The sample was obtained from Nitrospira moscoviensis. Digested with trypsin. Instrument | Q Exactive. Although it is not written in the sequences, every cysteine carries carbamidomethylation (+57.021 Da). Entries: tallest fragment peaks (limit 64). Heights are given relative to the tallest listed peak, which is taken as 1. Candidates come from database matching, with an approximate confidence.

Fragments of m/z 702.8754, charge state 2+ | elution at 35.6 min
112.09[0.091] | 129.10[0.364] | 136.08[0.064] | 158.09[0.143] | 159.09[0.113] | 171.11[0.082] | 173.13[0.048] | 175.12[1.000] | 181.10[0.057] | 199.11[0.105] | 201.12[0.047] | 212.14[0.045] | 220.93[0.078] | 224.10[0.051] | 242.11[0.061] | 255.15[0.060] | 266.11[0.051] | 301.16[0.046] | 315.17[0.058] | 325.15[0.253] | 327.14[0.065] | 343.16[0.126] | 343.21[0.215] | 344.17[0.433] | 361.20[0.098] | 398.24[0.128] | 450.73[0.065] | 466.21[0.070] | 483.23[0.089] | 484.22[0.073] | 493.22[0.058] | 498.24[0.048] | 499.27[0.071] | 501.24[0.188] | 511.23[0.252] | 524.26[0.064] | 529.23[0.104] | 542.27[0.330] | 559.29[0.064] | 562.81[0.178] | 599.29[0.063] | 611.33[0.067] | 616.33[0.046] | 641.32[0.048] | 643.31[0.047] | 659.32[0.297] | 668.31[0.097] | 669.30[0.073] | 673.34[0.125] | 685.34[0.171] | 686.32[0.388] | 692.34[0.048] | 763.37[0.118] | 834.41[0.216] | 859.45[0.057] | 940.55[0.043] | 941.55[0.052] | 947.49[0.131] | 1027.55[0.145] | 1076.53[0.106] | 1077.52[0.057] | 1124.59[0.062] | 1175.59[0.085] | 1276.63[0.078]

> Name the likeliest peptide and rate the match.
KTVEIAAYADAPR
Probability: 99%

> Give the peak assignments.
175.12 y1; 834.41 y8; 343.21 y3; 158.09 y1-NH3; 947.49 y9; 763.37 y7; 1076.53 y10; 112.09 R-NH3 immonium; 1175.59 y11; 1276.63 y12; 136.08 Y immonium; 255.15 y2-NH3; 859.45 b8-NH3; 692.34 y6; 212.14 b2-H2O

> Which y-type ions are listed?
y1, y3, y6, y7, y8, y9, y10, y11 and y12.

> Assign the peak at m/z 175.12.
For m/z 175.12, the assignment is y1: the last residue (R), charge 1+.

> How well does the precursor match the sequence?
The theoretical value, m/z 702.8777, yields a relative error of -3.3 ppm.

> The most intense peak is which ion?
mz=175.12; ion=y1; description=the last residue (R), charge 1+